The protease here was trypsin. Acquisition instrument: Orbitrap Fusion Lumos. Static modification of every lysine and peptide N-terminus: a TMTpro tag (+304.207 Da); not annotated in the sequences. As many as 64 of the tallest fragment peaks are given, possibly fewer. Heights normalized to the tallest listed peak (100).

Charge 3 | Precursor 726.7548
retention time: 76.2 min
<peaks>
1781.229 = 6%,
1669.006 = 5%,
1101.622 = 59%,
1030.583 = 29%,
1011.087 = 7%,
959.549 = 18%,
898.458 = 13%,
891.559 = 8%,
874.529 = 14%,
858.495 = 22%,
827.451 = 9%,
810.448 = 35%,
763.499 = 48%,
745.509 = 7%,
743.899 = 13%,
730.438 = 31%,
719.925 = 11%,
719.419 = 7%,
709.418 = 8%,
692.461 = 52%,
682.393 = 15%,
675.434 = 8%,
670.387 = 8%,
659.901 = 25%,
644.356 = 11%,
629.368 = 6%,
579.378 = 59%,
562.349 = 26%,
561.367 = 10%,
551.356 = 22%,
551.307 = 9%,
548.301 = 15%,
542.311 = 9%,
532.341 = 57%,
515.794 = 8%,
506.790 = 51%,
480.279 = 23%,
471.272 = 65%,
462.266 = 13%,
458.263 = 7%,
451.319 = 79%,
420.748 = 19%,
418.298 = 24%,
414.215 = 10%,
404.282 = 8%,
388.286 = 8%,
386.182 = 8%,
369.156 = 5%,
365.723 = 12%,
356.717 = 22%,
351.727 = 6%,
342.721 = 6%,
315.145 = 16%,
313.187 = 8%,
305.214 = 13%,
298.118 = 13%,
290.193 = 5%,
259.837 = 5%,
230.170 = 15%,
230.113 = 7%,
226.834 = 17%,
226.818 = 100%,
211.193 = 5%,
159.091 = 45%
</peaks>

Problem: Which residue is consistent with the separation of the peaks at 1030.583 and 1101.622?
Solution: A residue mass of 71.037, that of alanine (A), matches the observed gap of 71.039.

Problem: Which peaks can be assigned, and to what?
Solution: y1 (451.319); y2 (579.378); y2++ (290.193); y3 (692.461); y4 (763.499); y5 (891.559); b1 (418.298); b2 (532.341); b4 (730.438); b5 (858.495); b6 (959.549); b7 (1030.583); b8 (1101.622); y2-H2O (561.367); y2-NH3 (562.349); y3-NH3 (675.434); y5-NH3 (874.529); int. TQ (230.113); int. QAL (313.187); int. WQ (315.145); int. AWQ (386.182); imm. W (159.091); tag ion (305.214)

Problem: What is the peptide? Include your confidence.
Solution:
* INPTQTAAWQALQK - 99%